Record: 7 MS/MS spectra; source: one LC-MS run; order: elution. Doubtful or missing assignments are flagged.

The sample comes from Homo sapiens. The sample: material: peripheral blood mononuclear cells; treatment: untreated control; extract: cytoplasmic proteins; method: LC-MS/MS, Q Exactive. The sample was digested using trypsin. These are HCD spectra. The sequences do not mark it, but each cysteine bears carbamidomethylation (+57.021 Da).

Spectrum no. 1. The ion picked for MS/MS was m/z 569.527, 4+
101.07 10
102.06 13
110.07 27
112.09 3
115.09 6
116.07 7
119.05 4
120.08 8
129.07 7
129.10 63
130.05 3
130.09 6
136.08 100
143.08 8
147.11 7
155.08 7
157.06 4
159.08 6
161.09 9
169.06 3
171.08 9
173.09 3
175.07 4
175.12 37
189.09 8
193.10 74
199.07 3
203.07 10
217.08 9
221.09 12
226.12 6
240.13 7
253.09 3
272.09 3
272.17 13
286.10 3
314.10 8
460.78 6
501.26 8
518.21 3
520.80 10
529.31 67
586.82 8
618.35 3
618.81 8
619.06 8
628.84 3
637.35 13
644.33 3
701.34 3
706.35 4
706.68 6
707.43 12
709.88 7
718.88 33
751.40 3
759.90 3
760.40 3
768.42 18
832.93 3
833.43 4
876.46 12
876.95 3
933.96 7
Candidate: GYTSDSEVYTDHGRPGKIHR
Est. probability: 99%
Theoretical neutral mass: 2274.0778 Da
Share of listed intensity explained: 69%
Source protein: Golgi-specific brefeldin A-resistance guanine nucleotide exchange factor 1 (GBF1, Q92538)
Explained peaks: imm. E 102.06, imm. H 110.07, imm. R-NH3 112.09, imm. Y 136.08, int. PG 155.08, int. TS-CO 161.09, int. TS-H2O 171.08, int. SD-CO 175.07, y1 175.12, int. TS 189.09, a2 193.10, int. SE-H2O 199.07, int. SD 203.07, int. SE 217.08, b2 221.09, int. DH 253.09, y8++ 460.78, y9-NH3++ 520.80, y9++ 529.31, y10++ 586.82, y11-NH3++ 628.84, y11++ 637.35, y6 707.43, y12-H2O++ 709.88, y12++ 718.88, y13-NH3++ 759.90, y13-NH3++ 13C 760.40, y13++ 768.42, y14++ 832.93, y14++ 13C 833.43, y15++ 876.46, y16++ 933.96

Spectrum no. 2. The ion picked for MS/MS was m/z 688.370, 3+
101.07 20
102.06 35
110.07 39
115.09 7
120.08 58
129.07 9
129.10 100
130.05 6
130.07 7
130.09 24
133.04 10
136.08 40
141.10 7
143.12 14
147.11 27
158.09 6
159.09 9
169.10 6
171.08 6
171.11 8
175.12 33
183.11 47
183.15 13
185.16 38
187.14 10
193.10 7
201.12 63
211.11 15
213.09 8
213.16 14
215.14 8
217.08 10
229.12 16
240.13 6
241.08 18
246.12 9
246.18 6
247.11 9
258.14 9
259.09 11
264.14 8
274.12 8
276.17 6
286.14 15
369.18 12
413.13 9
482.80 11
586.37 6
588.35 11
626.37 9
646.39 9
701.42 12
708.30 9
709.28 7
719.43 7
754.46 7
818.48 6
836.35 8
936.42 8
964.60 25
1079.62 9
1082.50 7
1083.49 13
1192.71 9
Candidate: EVEEN(deam)GIVLDPLKATHAVK
Est. probability: 98%
Theoretical neutral mass: 2062.0946 Da
Share of listed intensity explained: 43%
Source protein: Ceramide transfer protein (CERT1, Q9Y5P4)
Explained peaks: a1 102.06, imm. H 110.07, y1-H2O 129.10, y1-NH3 130.09, y1 147.11, a2 201.12, b2-H2O 211.11, b2 229.12, y2 246.18, int. N(deam)GI 286.14, y9++ 482.80, y11-NH3++ 588.35, y6 626.37, y12++ 646.39, y7 754.46, y9 964.60, y10 1079.62, b10-NH3 1082.50, y11 1192.71

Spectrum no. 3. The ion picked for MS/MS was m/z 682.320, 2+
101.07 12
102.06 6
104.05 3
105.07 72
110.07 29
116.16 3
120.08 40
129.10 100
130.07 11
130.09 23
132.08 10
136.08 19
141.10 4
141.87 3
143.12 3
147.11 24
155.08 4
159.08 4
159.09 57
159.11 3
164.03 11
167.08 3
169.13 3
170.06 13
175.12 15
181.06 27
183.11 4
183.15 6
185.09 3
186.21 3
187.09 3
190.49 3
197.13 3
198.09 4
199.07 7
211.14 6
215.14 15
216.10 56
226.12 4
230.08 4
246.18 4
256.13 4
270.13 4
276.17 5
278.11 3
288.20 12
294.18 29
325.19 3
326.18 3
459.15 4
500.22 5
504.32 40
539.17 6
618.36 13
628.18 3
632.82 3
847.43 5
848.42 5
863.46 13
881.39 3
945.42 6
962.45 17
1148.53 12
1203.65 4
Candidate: SQWN(deam)NDNPLFK
Est. probability: 70%
Alternatives: SQWNN(deam)DNPLFK, probability 30%
The doubt is over which residue is modified.
Source protein: Integrin beta-2 (ITGB2, P05107)
Explained peaks (best match): imm. Q 101.07, imm. F 120.08, y1-H2O 129.10, y1-NH3 130.09, y1 147.11, imm. W 159.09, int. PL-CO 183.15, b2-H2O 198.09, b2-NH3 199.07, int. PL 211.14, b2 216.10, int. N(deam)N 230.08, y2-H2O 276.17, y2 294.18, int. NPL 325.19, int. N(deam)NDN 459.15, y4 504.32, y5 618.36, y7 847.43, y8-NH3 945.42, y8 962.45, y9 1148.53

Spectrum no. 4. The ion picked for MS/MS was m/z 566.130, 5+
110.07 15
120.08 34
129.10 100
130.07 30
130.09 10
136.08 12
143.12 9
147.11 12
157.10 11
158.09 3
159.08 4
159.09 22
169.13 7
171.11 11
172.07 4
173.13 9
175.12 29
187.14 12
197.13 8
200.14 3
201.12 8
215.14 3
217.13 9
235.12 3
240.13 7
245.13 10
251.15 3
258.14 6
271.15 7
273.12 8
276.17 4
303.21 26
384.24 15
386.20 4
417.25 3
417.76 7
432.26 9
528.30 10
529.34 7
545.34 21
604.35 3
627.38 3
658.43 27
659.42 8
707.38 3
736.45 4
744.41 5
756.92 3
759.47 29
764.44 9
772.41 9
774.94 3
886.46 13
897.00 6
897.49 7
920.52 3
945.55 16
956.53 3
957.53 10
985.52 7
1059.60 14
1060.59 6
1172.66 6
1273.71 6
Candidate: LGVTGNIKIHPFFKTINWTLLEKR selected as M+1
Est. probability: 90%
Theoretical neutral mass: 2824.6116 Da
Share of listed intensity explained: 69%
Source protein: Protein kinase C delta type (PRKCD, Q05655)
Explained peaks: imm. H 110.07, imm. F 120.08, int. GV-CO 129.10, a2 143.12, int. GV 157.10, y1-NH3 158.09, imm. W 159.09, b2 171.11, int. GN 172.07, int. VT-CO 173.13, y1 175.12, int. TI-CO 187.14, int. TI-H2O 197.13, int. VT 201.12, int. TI 215.14, int. PF-CO 217.13, int. HP 235.12, int. EK-H2O 240.13, int. PF 245.13, int. IH 251.15, int. EK 258.14, int. TGN 273.12, int. FK 276.17, y2 303.21, int. TGNI 386.20, y3 432.26, y4 545.34, y5 658.43, y6 759.47, y12++ 774.94, y14++ 897.00, y7 945.55, y15-H2O++ 956.53, y8 1059.60, y9 1172.66, y10 1273.71

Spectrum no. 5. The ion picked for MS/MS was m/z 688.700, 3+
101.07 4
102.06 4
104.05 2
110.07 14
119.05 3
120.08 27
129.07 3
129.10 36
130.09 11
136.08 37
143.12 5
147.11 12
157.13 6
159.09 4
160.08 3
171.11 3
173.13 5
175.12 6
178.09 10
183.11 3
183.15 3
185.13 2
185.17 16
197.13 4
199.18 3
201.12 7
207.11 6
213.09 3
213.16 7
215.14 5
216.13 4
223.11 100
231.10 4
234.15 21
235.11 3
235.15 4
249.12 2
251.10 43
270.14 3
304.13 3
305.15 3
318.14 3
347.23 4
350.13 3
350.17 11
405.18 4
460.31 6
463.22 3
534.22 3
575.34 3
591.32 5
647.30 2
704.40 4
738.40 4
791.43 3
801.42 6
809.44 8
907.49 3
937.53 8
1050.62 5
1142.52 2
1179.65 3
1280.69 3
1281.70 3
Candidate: SYVISSFTELKAYDLLSK
Est. probability: 99%
Theoretical neutral mass: 2063.0827 Da
Share of listed intensity explained: 78%
Source protein: 1-phosphatidylinositol 4,5-bisphosphate phosphodiesterase beta-2 (PLCB2, Q00722)
Explained peaks: imm. E 102.06, imm. F 120.08, y1-H2O 129.10, y1-NH3 130.09, imm. Y 136.08, y1 147.11, int. IS-CO 173.13, int. IS-H2O 183.11, int. VI-CO 185.17, int. IS 201.12, int. SF-CO 207.11, int. TE-H2O 213.09, int. VI 213.16, y2-H2O 216.13, a2 223.11, int. TE 231.10, y2 234.15, int. SF 235.11, int. FT 249.12, b2 251.10, y3 347.23, int. AYD 350.13, b3 350.17, y4 460.31, int. AYDL 463.22, y5 575.34, y6 738.40, y7-H2O 791.43, y14++ 801.42, y7 809.44, y16++ 907.49, y8 937.53, y9 1050.62, y10 1179.65, y11 1280.69, y11 13C 1281.70

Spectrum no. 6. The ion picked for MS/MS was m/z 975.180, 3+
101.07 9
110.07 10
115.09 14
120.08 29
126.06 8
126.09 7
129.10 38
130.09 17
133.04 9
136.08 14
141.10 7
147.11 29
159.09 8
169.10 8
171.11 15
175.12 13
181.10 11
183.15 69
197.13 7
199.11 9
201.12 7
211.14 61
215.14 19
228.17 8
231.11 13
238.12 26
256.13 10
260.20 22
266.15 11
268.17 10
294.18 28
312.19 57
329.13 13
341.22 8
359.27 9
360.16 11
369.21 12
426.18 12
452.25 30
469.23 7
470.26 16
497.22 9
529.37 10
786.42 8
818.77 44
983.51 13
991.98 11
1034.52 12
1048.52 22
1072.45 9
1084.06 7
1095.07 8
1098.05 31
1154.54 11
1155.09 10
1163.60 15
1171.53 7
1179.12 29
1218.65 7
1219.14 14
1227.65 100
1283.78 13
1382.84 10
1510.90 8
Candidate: GTPLTPPACACSSLQVEVERLQGLVLK
Est. probability: 90%
Theoretical neutral mass: 2922.5307 Da
Share of listed intensity explained: 50%
Source protein: Serine/threonine-protein kinase Nek9 (NEK9, Q8TD19)
Explained peaks: imm. Q 101.07, y1-H2O 129.10, y1-NH3 130.09, imm. C(cam) 133.04, y1 147.11, b3-H2O 238.12, b3 256.13, y2 260.20, int. PPA 266.15, int. TPL-H2O 294.18, int. TPL 312.19, int. PAC 329.13, a4 341.22, y3 359.27, b4 369.21, int. PPAC 426.18, b5-H2O 452.25, b5 470.26, int. PPACA 497.22, y5 529.37, y19++ 1095.07, y21++ 1179.12, y22-H2O++ 1218.65, y22-NH3++ 1219.14, y22++ 1227.65, y11 1283.78, y12 1382.84, y13 1510.90

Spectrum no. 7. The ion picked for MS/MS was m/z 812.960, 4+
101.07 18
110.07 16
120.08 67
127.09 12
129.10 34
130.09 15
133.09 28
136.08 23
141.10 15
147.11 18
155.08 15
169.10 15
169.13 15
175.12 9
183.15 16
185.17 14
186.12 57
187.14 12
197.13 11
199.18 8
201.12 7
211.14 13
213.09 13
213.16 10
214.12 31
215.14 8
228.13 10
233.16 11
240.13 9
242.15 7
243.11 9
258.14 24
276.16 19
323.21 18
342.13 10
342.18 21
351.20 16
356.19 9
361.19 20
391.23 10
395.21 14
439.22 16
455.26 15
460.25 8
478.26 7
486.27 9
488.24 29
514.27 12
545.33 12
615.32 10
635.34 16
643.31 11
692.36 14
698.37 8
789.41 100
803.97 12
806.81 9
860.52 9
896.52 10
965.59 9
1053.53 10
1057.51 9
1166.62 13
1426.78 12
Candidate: VNQLVQTLIVQPDRVFPPLTSLPGPVYEK selected as M+1
Est. probability: 90%
Theoretical neutral mass: 3246.8016 Da
Share of listed intensity explained: 70%
Source protein: Rho GTPase-activating protein 4 (ARHGAP4, P98171)
Explained peaks: imm. Q 101.07, imm. F 120.08, int. PG-CO 127.09, y1-H2O 129.10, y1-NH3 130.09, imm. Y 136.08, y1 147.11, int. PG 155.08, int. PV-CO 169.13, int. PL-CO 183.15, int. LV-CO 185.17, a2 186.12, int. TL-CO 187.14, int. PV 197.13, int. SL 201.12, int. PL 211.14, int. PD 213.09, int. LV 213.16, b2 214.12, int. TL 215.14, int. VQ 228.13, int. QL 242.15, int. NQ 243.11, y2-H2O 258.14, y2 276.16, b3 342.18, int. PGPV 351.20, int. NQL 356.19, y7++ 395.21, y3 439.22, b4 455.26, int. PGPVY 514.27, int. PDRVF 615.32, y5 635.34, int. PGPVYE 643.31, y6 692.36, y7 789.41, b8 896.52